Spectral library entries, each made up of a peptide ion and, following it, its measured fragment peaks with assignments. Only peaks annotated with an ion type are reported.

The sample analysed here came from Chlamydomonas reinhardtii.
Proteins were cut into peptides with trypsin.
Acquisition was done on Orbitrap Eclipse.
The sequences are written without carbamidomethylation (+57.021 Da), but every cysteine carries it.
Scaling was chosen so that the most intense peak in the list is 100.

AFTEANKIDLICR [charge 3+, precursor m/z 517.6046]
175.12 20 y1
191.12 100 a2
219.11 37 b2
335.15 11 y2
448.23 16 y3
551.81 11 y9++
561.32 17 y4
666.85 28 y11++
676.34 49 y5
789.43 26 y6
Estimated confidence: firm, 99%

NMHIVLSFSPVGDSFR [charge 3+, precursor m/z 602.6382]
157.10 3 internal-VG
169.13 18 internal-PV-CO
175.12 5 y1
185.09 4 internal-SP
197.13 9 internal-PV
207.11 5 internal-SF-CO
235.11 5 internal-SF
251.15 3 internal-HI
350.22 3 internal-HIV
365.14 4 b3-H2O
383.15 21 b3
389.20 85 y7++
409.22 20 y3
432.71 16 y8++
462.74 4 b8-H2O++
471.75 5 b8++
496.23 22 b4
515.26 8 b9++
524.25 7 y4
563.79 3 b10++
581.27 75 y5
595.30 28 b5
596.63 9 prec-H2O+++
597.30 8 y11-H2O++
680.34 36 y6
708.39 21 b6
777.39 100 y7
795.42 19 b7
864.42 17 y8
924.47 16 b8-H2O
942.49 6 b8
1029.52 18 b9
Estimated confidence: firm, 99%

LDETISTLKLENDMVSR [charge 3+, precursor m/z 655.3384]
201.12 21 a2
229.12 43 b2
245.08 7 internal-DE
328.11 11 internal-DET-H2O
346.12 7 internal-DET
358.16 14 b3
361.22 5 y3
441.20 24 b4-H2O
459.21 17 b4
492.26 12 y4
544.30 6 a5
546.28 15 y9++
554.28 8 b5-H2O
572.29 7 b5
602.82 12 y10++
607.29 7 y5
649.33 13 prec-H2O+++
653.34 11 y11++
696.86 100 y12++
721.33 21 y6
753.40 44 y13++
803.93 49 y14++
850.37 21 y7
859.44 7 y15-H2O++
859.94 12 y15-H2O++ iso1
868.45 46 y15++
916.96 5 y16-H2O++
917.45 6 y16-NH3++
925.96 42 y16++
963.46 40 y8
1091.55 18 y9
1204.64 8 y10
1305.68 5 y11
1392.71 6 y12
Estimated confidence: firm, 99%

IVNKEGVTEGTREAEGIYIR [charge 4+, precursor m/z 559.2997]
175.12 7 y1
185.16 37 a2
213.16 19 b2
243.14 7 internal-NK
451.27 15 y3
467.24 8 y8-NH3++
498.92 16 y13+++
554.80 9 prec-H2O++++
555.05 10 prec-NH3++++
621.37 15 y5
632.84 45 y11++
641.36 8 b6
674.68 100 y18+++
697.36 31 y12++
707.70 41 y19+++
708.04 62 y19+++ iso1
747.88 36 y13++
807.41 7 b15++
825.93 47 y15++
881.44 19 y16-H2O++
890.45 42 y16++
Estimated confidence: firm, 99%

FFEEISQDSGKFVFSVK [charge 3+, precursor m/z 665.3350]
246.18 4 y2
249.12 9 internal-FE-CO
259.09 10 internal-EE
267.15 69 a2
277.12 6 internal-FE
295.14 28 b2
333.21 6 y3
424.19 8 b3
480.28 6 y4
499.79 3 y9++
553.23 6 b4
557.30 3 y10++
612.82 4 y11-NH3++
616.32 4 y16+++
621.33 3 y11++
621.83 4 y11++ iso1
721.39 20 y13++
726.42 6 y6
785.91 32 y14++
841.43 14 y15-H2O++
850.43 100 y15++
923.96 18 y16++
924.46 26 y16++ iso1
998.57 5 y9
1113.59 11 y10
1328.68 11 y12
Estimated confidence: firm, 99%